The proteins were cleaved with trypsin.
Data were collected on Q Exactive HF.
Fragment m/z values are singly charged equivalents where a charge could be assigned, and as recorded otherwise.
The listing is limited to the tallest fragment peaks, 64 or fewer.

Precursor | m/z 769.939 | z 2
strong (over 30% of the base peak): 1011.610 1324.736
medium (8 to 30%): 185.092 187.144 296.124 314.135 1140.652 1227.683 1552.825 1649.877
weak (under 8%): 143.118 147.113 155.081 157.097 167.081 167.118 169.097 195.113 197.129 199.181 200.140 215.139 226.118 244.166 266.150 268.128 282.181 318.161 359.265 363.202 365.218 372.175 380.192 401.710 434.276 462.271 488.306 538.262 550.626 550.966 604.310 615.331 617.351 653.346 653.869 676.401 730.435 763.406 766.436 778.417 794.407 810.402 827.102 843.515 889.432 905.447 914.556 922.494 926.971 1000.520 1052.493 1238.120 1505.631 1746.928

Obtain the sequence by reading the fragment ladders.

The precursor sits at m/z 769.939 with charge 2+, so the neutral mass is 1537.863 Da.

From a start of water plus a proton (19.018), the y ions read from the C-terminal end:
y1 147.113: +128.095 = K
y3 359.265: +212.152 = a gap, perhaps L/I + V
y4 488.306: +129.041 = E
y5 617.351: +129.045 = E
y6 730.435: +113.084 = L/I
y7 843.515: +113.080 = L/I
y8 914.556: +71.041 = A
y9 1011.610: +97.054 = P
y10 1140.652: +129.042 = E
y11 1227.683: +87.031 = S
y12 1324.736: +97.053 = P
Whole peptide (MH+) minus the last y ion: 214.13 = a gap, perhaps L/I + T

These steps get as far as {214.13}PSEPALLEE{212.152}K, leaving the gaps open. L stands for leucine or isoleucine, which have the same mass.

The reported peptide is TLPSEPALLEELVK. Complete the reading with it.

TL weighs 214.132, for the gap of 214.13.
LV weighs 212.152, for the gap of 212.152.
Its calculated mass is 1537.860 Da, and the precursor gives 1537.863.

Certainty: very high, 99%
Fragment matches:
y1: 147.113
y3: 359.265
y4: 488.306
y5: 617.351
y6: 730.435
y7: 843.515
y8: 914.556
y9: 1011.610
y10: 1140.652
y11: 1227.683
y12: 1324.736
b2: 215.139
y12-H2O(2+): 653.869
b2-H2O: 197.129
a2: 187.144
internal-PS-CO: 157.097
internal-PS-H2O: 167.081
internal-PA: 169.097
internal-PS: 185.092
internal-PAL: 282.181
internal-PSE-H2O: 296.124
internal-PSE: 314.135
internal-LEE: 372.175
internal-PALLEE: 653.346